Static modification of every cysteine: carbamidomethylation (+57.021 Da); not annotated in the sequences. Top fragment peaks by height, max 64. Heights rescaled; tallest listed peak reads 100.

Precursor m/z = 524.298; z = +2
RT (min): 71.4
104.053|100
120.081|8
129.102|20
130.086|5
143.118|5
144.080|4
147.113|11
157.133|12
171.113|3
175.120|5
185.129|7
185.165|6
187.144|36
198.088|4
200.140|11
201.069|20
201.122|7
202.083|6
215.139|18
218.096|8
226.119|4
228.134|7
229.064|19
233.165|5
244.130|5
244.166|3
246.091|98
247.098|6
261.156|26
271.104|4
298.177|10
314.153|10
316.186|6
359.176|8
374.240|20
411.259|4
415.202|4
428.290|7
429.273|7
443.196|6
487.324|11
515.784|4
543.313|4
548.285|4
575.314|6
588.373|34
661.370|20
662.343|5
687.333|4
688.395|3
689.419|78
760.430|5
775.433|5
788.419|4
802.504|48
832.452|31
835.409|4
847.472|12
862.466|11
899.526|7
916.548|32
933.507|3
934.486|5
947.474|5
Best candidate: MNITTLLNK (prob. 99%)
Mods: none
Molecular formula: C45H82N12O14S
Calculated mass: 1046.5794 Da
Cleavages seen: 8 of 8
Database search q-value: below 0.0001
Measured neutral mass: 1046.581 Da
Stretches of unproven order: none
Peaks accounted for:
104.05 M immonium
246.09 b2+
689.42 y6+
802.50 y7+
187.14 internal IT-CO
588.37 y5+
916.55 y8+
261.16 y2+
129.10 y1-H2O+
374.24 y3+
229.06 b2-NH3+
215.14 internal IT
200.14 internal NI-CO
147.11 y1+
487.32 y4+
298.18 internal ITT-H2O
359.18 b3+
218.10 a2+
899.53 y8-NH3+
228.13 internal NI
429.27 internal ITTL
316.19 internal ITT
443.20 b4-NH3+
244.13 y2-NH3+
130.09 y1-NH3+
515.78 precursor-NH3++
244.17 y4++

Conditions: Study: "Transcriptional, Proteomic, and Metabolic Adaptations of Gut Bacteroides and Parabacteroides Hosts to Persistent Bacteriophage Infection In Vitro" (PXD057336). The sample was digested using trypsin. Recorded with HCD fragmentation (instrument: Orbitrap Exploris 480).